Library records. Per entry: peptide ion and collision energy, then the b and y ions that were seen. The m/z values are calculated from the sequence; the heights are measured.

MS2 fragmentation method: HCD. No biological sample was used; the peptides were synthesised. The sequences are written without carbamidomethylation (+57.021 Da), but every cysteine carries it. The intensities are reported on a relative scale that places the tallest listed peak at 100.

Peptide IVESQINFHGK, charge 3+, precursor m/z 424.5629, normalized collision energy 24
147.113	3	y1
204.134	27	y2
213.160	42	b2
244.634	1	y4^2
301.656	2	y5^2
341.193	23	y3
342.202	7	b3
358.198	5	y6^2
422.227	10	y7^2
429.234	2	b4
465.743	55	y8^2
488.262	23	y4
530.265	100	y9^2
557.293	7	b5
563.288	1	b10^2
579.799	79	y10^2
602.305	75	y5
670.377	1	b6
715.389	54	y6
843.447	13	y7
930.479	37	y8
931.488	20	b8
1059.522	5	y9

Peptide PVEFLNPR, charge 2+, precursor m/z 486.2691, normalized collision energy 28
175.119	12	y1
197.128	42	b2
272.172	11	y2
326.171	21	b3
386.215	9	y3
473.239	9	b4
499.299	11	y4
646.367	33	y5
775.410	100	y6
874.478	31	y7

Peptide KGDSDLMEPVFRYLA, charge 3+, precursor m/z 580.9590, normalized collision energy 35
186.124	1	b2
203.139	3	y2
301.151	4	b3
374.171	1	b7^2
388.183	2	b4
433.250	33	y7^2
438.692	1	b8^2
503.210	22	b5
522.303	6	y4
616.294	64	b6
669.372	61	y5
688.337	6	b12^2
747.334	46	b7
768.440	31	y6
769.869	4	b13^2
826.411	1	b14^2
865.493	100	y7
876.377	32	b8
994.536	8	y8
1072.498	1	b10

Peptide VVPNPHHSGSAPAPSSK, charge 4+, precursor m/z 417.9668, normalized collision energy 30
147.113	2	y1
199.144	11	b2
209.618	6	y4^2
234.145	6	y2
293.663	8	y6^2
321.177	6	y3
418.230	100	y4
489.267	4	y5
490.908	9	y15^3
513.254	5	y11^2
542.270	2	b11^2
581.784	4	y12^2
586.320	9	y6
630.310	10	y13^2
687.331	3	y14^2
801.410	2	y9
888.442	3	y10
1025.501	2	y11

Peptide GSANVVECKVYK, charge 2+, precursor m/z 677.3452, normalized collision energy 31
145.061	9	b2
147.113	17	y1
216.098	4	b3
310.176	29	y2
330.141	26	b4
409.245	12	y3
413.710	1	y6^2
429.209	25	b5
463.244	5	y7^2
473.227	1	b9^2
512.778	7	y8^2
522.761	1	b10^2
528.278	5	b6
537.340	6	y4
569.800	15	y9^2
605.318	17	y10^2
648.834	5	y11^2
657.320	2	b7
697.370	24	y5
817.351	1	b8
826.413	50	y6
925.481	100	y7
945.446	2	b9
1024.550	24	y8
1044.514	10	b10
1138.593	11	y9
1207.578	4	b11
1209.630	2	y10

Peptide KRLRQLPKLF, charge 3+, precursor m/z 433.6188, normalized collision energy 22
166.086	57	y1
277.698	3	b4^2
279.170	19	y2
285.203	1	b2
341.727	2	b5^2
398.269	2	b6^2
407.265	1	y3
446.796	2	b7^2
504.318	1	y4
507.827	1	y8^2
510.843	96	b8^2
567.385	100	b9^2
617.402	1	y5
745.461	1	y6

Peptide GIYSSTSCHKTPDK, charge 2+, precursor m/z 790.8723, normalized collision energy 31
147.113	12	y1
171.113	17	b2
262.140	12	y2
334.176	20	b3
359.193	100	y3
421.208	11	b4
460.240	31	y4
588.335	12	y5
624.288	34	y11^2
705.820	64	y12^2
717.820	20	b13^2
725.394	14	y6
885.425	13	y7
972.457	21	y8
1121.504	23	b10
1160.536	29	y10
1222.552	21	b11
1247.568	35	y11
1410.632	14	y12

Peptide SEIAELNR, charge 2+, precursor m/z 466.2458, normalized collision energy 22
175.119	2	y1
217.082	85	b2
266.148	1	y4^2
289.162	6	y2
301.666	1	y5^2
330.166	26	b3
358.208	28	y6^2
401.203	7	b4
402.246	14	y3
422.730	2	y7^2
530.246	3	b5
531.289	36	y4
602.326	100	y5
643.330	1	b6
715.410	79	y6
844.452	1	y7

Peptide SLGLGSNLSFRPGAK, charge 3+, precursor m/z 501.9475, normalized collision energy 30
147.113	5	y1
201.123	21	b2
258.145	9	b3
372.224	4	y4
495.280	3	y9^2
538.796	5	y10^2
567.307	32	y11^2
623.849	10	y12^2
643.846	6	b13^2
652.359	100	y13^2
675.394	3	y6
762.426	6	y7
875.510	2	y8

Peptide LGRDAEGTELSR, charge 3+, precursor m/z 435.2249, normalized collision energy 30
171.113	1	b2
175.119	22	y1
188.121	3	y3^2
221.624	3	b4^2
257.143	3	b5^2
262.151	50	y2
303.166	4	y5^2
321.664	7	b6^2
327.214	3	b3
350.175	5	b7^2
375.235	100	y3
400.698	3	b8^2
504.278	89	y4
513.278	25	b5
565.278	1	b11^2
567.281	2	y10^2
595.792	39	y11^2
605.325	19	y5
642.321	44	b6
662.347	43	y6
699.342	39	b7
791.389	3	y7
800.390	10	b8
929.432	11	b9